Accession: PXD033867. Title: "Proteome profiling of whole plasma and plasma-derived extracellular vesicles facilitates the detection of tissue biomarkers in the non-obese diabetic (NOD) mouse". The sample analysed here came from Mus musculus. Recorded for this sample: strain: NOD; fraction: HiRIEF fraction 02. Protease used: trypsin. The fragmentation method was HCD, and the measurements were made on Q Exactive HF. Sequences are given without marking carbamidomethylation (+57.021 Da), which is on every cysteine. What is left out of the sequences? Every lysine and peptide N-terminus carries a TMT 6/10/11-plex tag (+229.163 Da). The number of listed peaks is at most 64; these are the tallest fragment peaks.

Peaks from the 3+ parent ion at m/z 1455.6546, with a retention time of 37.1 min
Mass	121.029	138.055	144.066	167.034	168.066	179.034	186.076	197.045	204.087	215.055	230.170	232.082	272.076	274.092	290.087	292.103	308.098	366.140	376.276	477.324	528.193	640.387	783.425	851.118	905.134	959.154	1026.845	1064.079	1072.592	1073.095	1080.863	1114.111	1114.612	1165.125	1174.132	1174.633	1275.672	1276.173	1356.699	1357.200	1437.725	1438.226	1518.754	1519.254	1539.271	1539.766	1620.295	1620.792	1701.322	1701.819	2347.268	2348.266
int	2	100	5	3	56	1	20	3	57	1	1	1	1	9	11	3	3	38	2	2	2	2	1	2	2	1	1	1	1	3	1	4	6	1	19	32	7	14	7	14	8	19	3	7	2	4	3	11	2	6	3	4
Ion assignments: {"376.276": "y1", "477.324": "y2", "640.387": "y3", "138.055": "HexNAc fragment oxonium", "144.066": "HexNAc fragment oxonium", "168.066": "HexNAc-2H2O oxonium", "186.076": "HexNAc-H2O oxonium", "204.087": "HexNAc oxonium", "274.092": "NeuAc-H2O oxonium", "290.087": "NeuGc-H2O oxonium", "292.103": "NeuAc oxonium", "308.098": "NeuGc oxonium", "366.140": "HexHexNAc oxonium", "528.193": "Hex2HexNAc oxonium", "1072.592": "Y0++", "1174.132": "Y1++", "1275.672": "Y2++", "1356.699": "Y3++", "1437.725": "Y4++", "1518.754": "Y5++", "2347.268": "Y1", "230.170": "tag ion", "1073.095": "Y0++ isotope", "1174.633": "Y1++ isotope", "1276.173": "Y2++ isotope", "1357.200": "Y3++ isotope", "1438.226": "Y4++ isotope", "1519.254": "Y5++ isotope", "2348.266": "Y1 isotope"}
Candidates, best first: {"TIEQERN[+2220.7674]ASFVYTK": "90%"}
Molecular formula: C174[13C]8H292N28[15N]2O91 | Precursor error: +1.5 ppm | Matched intensity: 88% | Cleavages seen: 3 of 13 | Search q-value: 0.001 | Measured neutral mass: 4363.942 Da | Residues the ladder does not order: T1-V11